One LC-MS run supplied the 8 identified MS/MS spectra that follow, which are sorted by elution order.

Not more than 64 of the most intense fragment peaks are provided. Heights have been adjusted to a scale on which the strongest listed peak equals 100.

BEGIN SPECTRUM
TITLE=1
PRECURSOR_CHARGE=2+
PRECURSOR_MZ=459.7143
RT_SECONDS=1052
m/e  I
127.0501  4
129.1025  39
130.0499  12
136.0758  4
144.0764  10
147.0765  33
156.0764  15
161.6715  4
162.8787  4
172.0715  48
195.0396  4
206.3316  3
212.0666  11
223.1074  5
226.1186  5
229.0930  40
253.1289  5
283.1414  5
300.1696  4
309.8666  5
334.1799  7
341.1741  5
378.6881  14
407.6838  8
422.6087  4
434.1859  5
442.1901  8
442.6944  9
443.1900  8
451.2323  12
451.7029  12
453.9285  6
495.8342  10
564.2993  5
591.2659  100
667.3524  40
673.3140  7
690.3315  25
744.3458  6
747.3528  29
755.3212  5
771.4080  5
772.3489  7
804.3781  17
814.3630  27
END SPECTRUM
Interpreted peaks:
y1 +Q	147.0765
y5	591.2659
y6 +V	690.3315
y7 +G	747.3528
y8 +G	804.3781
b2 +NG	172.0715
b3 +G	229.0930
b8	772.3489
y1-NH3	130.0499
y6-NH3	673.3140
b3-NH3	212.0666
b8-NH3	755.3212
a2	144.0764
Assignment: NGGVGRC[Carbamidomethyl]AQ (very strong, 99%)
PTMs: carbamidomethylation on C7 | Specificity: one end was not made by the enzyme

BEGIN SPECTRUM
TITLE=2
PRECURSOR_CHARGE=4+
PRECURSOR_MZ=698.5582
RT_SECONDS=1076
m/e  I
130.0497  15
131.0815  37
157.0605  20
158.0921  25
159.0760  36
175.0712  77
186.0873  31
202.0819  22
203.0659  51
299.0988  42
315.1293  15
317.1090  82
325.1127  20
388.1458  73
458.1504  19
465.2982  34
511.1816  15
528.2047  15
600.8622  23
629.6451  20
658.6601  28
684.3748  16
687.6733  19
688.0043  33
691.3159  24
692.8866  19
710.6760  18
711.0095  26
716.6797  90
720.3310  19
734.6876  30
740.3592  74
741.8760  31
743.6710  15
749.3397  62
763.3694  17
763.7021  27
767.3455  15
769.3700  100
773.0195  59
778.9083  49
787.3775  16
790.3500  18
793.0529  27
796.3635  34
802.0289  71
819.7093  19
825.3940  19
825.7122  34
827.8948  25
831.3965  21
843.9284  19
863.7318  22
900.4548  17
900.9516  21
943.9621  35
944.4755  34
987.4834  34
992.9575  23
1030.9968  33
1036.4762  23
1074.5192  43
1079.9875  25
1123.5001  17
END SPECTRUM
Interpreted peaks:
y7++	465.2982
y9++ +RD	600.8622
y11++ +S[Phospho]D	741.8760
y13++ +GD	827.8948
y16++ +SNE	992.9575
y17++ +S	1036.4762
y17+++	691.3159
y18++ +S	1079.9875
y18+++	720.3310
y19++ +S	1123.5001
y19+++	749.3397
y20+++ +A	773.0195
y21+++ +S	802.0289
y22+++ +A	825.7122
y23+++ +N	863.7318
b2 +DS	203.0659
b3 +N	317.1090
b4 +A	388.1458
y11-H3PO4++	692.8866
y13-H3PO4++	778.9083
y15-H3PO4++	900.4548
y16-H3PO4++	943.9621
y17-H3PO4++	987.4834
y18-H3PO4++	1030.9968
y19-H3PO4++	1074.5192
b3-H2O	299.0988
b5-NH3	458.1504
b6-H2O	528.2047
a2	175.0712
int. AS-CO	131.0815
int. NA-CO	158.0921
int. AS	159.0760
int. NA	186.0873
int. SN	202.0819
y15-H3PO4++ isotope	900.9516
Assignment: DSNASASSSSNEGDS[Phospho]DRDEKKRKQL (strong, 95%)
PTMs: phosphorylation on S15

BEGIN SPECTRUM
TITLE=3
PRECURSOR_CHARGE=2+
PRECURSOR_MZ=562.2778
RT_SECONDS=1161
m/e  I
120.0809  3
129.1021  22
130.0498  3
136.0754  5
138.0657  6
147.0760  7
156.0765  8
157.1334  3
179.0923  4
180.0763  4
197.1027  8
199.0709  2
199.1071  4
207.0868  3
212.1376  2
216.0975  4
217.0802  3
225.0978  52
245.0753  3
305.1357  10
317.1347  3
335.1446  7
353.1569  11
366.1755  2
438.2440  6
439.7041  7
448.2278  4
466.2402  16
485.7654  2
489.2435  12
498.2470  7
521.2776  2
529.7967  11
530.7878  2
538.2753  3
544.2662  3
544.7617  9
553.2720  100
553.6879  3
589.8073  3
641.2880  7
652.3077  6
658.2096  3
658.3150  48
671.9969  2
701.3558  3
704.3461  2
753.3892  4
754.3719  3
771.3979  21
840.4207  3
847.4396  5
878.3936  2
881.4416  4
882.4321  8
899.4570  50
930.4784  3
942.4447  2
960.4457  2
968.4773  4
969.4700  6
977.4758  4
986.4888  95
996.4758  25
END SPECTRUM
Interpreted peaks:
y1 +Q	147.0760
y5	658.3150
y6 +I	771.3979
y7 +Q	899.4570
y8 +S	986.4888
b2 +HS	225.0978
b3 +Q	353.1569
b4 +I	466.2402
b8	977.4758
b8++	489.2435
y1-NH3	130.0498
y5-NH3	641.2880
y6-H2O	753.3892
y6-NH3	754.3719
y7-H2O	881.4416
y7-NH3	882.4321
y8-H2O	968.4773
y8-NH3	969.4700
b2-H2O	207.0868
b3-H2O	335.1446
b4-H2O	448.2278
b8-NH3	960.4457
a2	197.1027
a4	438.2440
p-H2O++	553.2720
int. SQ	216.0975
Assignment: HSQIPREEQ (very strong, 99%)
PTMs: none | Specificity: one end was not made by the enzyme

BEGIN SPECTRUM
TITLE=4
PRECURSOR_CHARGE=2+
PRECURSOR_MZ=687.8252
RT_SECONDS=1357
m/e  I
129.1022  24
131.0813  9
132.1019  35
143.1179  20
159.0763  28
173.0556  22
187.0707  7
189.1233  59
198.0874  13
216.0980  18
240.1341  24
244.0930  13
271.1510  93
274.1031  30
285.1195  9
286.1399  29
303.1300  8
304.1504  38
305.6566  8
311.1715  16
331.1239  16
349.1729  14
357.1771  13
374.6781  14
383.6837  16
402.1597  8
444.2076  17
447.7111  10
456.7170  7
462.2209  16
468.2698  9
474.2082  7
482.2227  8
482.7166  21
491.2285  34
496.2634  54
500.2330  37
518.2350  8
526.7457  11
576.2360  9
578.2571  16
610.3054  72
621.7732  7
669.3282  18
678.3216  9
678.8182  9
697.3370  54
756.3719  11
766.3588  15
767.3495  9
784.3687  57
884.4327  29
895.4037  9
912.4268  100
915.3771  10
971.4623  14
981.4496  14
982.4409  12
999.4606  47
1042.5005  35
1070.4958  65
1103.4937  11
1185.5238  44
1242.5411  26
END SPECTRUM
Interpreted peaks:
y1 +L	132.1019
y2 +G	189.1233
y3 +D	304.1504
y5 +SA	462.2209
y11	1103.4937
b2 +RN	271.1510
b4 +PQ	496.2634
b5 +N	610.3054
b6 +S	697.3370
b6++	349.1729
b7 +S	784.3687
b8 +Q	912.4268
b8++	456.7170
b9 +S	999.4606
b9++	500.2330
b10 +A	1070.4958
b11 +D	1185.5238
b12 +G	1242.5411
b12++	621.7732
y3-H2O	286.1399
y4-H2O	357.1771
y5-H2O	444.2076
b7-H2O	766.3588
b7-NH3	767.3495
b7-H2O++	383.6837
b8-NH3	895.4037
b8-H2O++	447.7111
b9-H2O	981.4496
b9-NH3	982.4409
b9-H2O++	491.2285
b10-H2O++	526.7457
a4	468.2698
a7	756.3719
a8	884.4327
a9	971.4623
a10	1042.5005
p-H2O++	678.3216
int. SA-CO	131.0813
int. SA	159.0763
int. DG	173.0556
int. AD	187.0707
int. SQ-H2O	198.0874
int. SQ	216.0980
int. ADG	244.0930
int. SAD	274.1031
int. SSQ-H2O	285.1195
int. SSQ	303.1300
int. SADG	331.1239
int. QSAD	402.1597
p-H2O++ isotope	678.8182
Assignment: RNPQNSSQSADGL at M+1 (very strong, 99%)
PTMs: none

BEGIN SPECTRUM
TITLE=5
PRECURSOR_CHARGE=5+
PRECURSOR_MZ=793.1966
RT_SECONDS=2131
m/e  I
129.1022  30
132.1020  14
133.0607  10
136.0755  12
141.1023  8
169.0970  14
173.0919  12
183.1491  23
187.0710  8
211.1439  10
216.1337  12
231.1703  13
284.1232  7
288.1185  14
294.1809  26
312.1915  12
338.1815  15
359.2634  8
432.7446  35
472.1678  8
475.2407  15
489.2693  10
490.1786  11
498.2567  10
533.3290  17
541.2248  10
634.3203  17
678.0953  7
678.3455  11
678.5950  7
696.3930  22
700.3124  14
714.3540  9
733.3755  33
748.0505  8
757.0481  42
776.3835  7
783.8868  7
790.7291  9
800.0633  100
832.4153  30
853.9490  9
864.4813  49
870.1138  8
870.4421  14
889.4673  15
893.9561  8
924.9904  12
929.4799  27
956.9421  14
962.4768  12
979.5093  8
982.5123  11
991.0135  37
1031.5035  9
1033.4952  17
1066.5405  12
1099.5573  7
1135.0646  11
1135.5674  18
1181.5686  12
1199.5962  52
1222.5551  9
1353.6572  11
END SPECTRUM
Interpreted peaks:
y1 +L	132.1020
y2 +V	231.1703
y3 +K	359.2634
y5 +SS	533.3290
y6 +Y	696.3930
y8 +PA	864.4813
y8++	432.7446
y9 +D	979.5093
y10 +S	1066.5405
y11 +D	1181.5686
y13 +TA	1353.6572
b3 +SLH	338.1815
b4 +H	475.2407
b16++	893.9561
b17++ +A	929.4799
b21++	1099.5573
b21+++	733.3755
b22++ +A	1135.0646
b22+++	757.0481
b23++ +E	1199.5962
b23+++	800.0633
b24+++ +P	832.4153
b25+++ +I	870.1138
y9-NH3	962.4768
int. AP-CO	141.1023
int. AP	169.0970
int. TA	173.0919
int. PI-CO	183.1491
int. DA	187.0710
int. PI	211.1439
int. SK	216.1337
int. APD	284.1232
int. TAD	288.1185
int. PIT-H2O	294.1809
int. PIT	312.1915
int. PITAD	498.2567
int. PDAGAE	541.2248
int. PAYSSK	634.3203
imm Y	136.0755
b25+++ isotope	870.4421
b22++ isotope	1135.5674
Assignment: SLHHPSRIQVSSEKEAAPDAGAEPITADSDPAYSSKVL at M+1 (very strong, 99%)
PTMs: none

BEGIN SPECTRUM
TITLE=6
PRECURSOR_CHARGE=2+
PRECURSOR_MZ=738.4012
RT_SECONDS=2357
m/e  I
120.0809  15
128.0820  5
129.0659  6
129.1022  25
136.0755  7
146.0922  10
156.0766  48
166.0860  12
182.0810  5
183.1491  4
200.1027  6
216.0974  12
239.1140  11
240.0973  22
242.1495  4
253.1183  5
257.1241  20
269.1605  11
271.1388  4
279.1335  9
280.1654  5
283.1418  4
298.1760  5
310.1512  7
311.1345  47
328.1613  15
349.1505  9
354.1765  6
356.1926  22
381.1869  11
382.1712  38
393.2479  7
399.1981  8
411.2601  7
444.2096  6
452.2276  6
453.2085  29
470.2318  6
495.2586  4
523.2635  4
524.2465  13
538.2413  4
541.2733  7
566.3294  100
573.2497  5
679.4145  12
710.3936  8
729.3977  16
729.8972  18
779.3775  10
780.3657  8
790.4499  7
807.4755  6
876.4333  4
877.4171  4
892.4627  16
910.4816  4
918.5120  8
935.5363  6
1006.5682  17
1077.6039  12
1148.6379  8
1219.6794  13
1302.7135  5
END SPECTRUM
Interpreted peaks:
y1 +H	156.0766
y2 +L	269.1605
y3 +S	356.1926
y5 +PI	566.3294
y6 +I	679.4145
y7 +Q	807.4755
y8 +Q	935.5363
y9 +A	1006.5682
y10 +A	1077.6039
y11 +A	1148.6379
y12 +A	1219.6794
b2 +QQ	257.1241
b3 +A	328.1613
b4 +A	399.1981
b5 +A	470.2318
b6 +A	541.2733
b9 +QQI	910.4816
y7-NH3	790.4499
y8-NH3	918.5120
b2-H2O	239.1140
b2-NH3	240.0973
b3-H2O	310.1512
b3-NH3	311.1345
b4-H2O	381.1869
b4-NH3	382.1712
b5-H2O	452.2276
b5-NH3	453.2085
b6-H2O	523.2635
b6-NH3	524.2465
b8-H2O	779.3775
b8-NH3	780.3657
b9-H2O	892.4627
b13-H2O	1302.7135
p-H2O++	729.3977
int. QA	200.1027
int. QI	242.1495
int. QAA	271.1388
int. PIS-H2O	280.1654
int. PIS	298.1760
int. IPIS	411.2601
p-H2O++ isotope	729.8972
Assignment: QQAAAAQQIPISLH (very strong, 99%)
PTMs: none | Specificity: one end was not made by the enzyme

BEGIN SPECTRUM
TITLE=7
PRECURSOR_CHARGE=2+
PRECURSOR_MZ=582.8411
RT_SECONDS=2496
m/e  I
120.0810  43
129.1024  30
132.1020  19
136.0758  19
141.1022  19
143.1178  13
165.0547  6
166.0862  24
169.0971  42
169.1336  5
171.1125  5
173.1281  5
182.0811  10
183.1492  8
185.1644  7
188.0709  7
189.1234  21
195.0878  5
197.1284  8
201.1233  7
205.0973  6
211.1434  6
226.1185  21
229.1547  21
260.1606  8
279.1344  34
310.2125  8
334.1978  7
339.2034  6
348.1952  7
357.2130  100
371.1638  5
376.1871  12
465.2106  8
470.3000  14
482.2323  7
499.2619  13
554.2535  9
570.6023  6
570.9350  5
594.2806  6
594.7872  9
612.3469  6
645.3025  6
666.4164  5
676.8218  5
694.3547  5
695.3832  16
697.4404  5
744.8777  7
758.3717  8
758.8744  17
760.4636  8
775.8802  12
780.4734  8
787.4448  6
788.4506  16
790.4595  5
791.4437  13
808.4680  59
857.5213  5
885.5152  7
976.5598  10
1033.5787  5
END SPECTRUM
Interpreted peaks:
y1 +L	132.1020
y2 +G	189.1234
y3 +A	260.1606
y4 +P	357.2130
y5 +L	470.3000
y7 +PV	666.4164
b4	499.2619
b6 +PV	695.3832
b6++	348.1952
b7 +L	808.4680
b9 +PA	976.5598
b10 +G	1033.5787
y2-H2O	171.1125
y4-H2O	339.2034
b2-NH3	226.1185
b4-NH3	482.2323
b7-H2O	790.4595
b7-NH3	791.4437
a7	780.4734
int. PVL	310.2125
Assignment: KNQQPVLPAGL (very strong, 99%)
PTMs: none | Specificity: one end was not made by the enzyme

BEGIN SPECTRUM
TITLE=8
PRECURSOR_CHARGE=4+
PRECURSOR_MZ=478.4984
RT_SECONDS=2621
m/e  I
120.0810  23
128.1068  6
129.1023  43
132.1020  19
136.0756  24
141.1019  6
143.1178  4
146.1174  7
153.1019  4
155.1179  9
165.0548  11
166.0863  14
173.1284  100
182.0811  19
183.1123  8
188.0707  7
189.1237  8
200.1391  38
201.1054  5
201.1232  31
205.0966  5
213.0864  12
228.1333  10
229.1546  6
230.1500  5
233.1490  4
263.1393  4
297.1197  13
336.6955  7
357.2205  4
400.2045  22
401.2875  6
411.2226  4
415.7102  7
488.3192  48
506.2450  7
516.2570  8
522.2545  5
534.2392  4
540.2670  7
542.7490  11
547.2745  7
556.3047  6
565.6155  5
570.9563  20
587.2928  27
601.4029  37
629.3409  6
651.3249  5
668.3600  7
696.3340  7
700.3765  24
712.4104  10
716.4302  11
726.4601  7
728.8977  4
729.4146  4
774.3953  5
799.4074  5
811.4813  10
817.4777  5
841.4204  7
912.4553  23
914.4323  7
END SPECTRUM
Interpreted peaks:
y1 +Y	182.0811
y3 +TK	411.2226
y4 +E	540.2670
y5 +K	668.3600
y6 +M	799.4074
y6++	400.2045
y7 +D	914.4323
y8++ +P	506.2450
y13+++	547.2745
y14+++ +A	570.9563
b2 +SL	201.1232
b6++	336.6955
y4-H2O	522.2545
b2-H2O	183.1123
a2	173.1284
int. PRFD	516.2570
int. PRFDL	629.3409
imm F	120.0810
imm Y	136.0756
Assignment: SLAPRFDLPDMKETKY (very strong, 99%)
PTMs: none | Specificity: one end was not made by the enzyme

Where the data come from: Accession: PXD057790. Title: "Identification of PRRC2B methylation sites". The origin of the sample is Homo sapiens. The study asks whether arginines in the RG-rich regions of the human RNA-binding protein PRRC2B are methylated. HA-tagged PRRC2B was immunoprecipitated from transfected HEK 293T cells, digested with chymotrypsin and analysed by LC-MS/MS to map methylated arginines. Sample conditions: strain: HEK 293T; extract: chymotrypsin digest. Digestion enzyme: chymotrypsin. Spectra were acquired by HCD fragmentation; the instrument was Q Exactive.